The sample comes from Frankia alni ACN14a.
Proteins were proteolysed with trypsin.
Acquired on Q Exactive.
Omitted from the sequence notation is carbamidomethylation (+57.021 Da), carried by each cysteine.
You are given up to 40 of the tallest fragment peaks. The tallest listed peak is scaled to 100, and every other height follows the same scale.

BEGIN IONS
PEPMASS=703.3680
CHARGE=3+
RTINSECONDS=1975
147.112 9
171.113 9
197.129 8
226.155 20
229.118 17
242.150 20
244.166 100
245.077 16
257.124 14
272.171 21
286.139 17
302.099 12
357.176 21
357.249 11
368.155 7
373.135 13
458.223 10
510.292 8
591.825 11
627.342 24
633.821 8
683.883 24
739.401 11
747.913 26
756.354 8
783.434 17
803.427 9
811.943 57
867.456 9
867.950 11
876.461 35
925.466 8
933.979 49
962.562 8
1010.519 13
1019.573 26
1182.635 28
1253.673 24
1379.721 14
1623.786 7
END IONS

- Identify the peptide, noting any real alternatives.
  AGLDEGAQLAYGGGRPTHLPK
P(correct): 99%

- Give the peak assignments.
  147.11	y1
171.11	int. GL
226.16	y2-H2O
229.12	int. LD
242.15	b3
244.17	y2
245.08	int. DE
257.12	int. GAQ
286.14	int. GLD
302.10	int. DEG
357.18	b4
357.25	y3
373.14	int. DEGA
510.29	y10(2+)
591.83	y11(2+)
627.34	y12(2+)
683.88	y13(2+)
739.40	y14-NH3(2+)
747.91	y14(2+)
783.43	y15(2+)
803.43	y16-NH3(2+)
811.94	y16(2+)
867.46	y17-H2O(2+)
867.95	y17-NH3(2+)
876.46	y17(2+)
925.47	y18-NH3(2+)
933.98	y18(2+)
962.56	y9
1010.52	y20-NH3(2+)
1019.57	y10
1182.64	y11
1253.67	y12

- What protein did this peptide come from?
  Aldehyde dehydrogenase (FRAAL4196, Q0RI34), residues 347 to 367.

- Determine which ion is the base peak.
  m/z 244.166 represents y2, namely the last 2 residues (PK), charge 1+.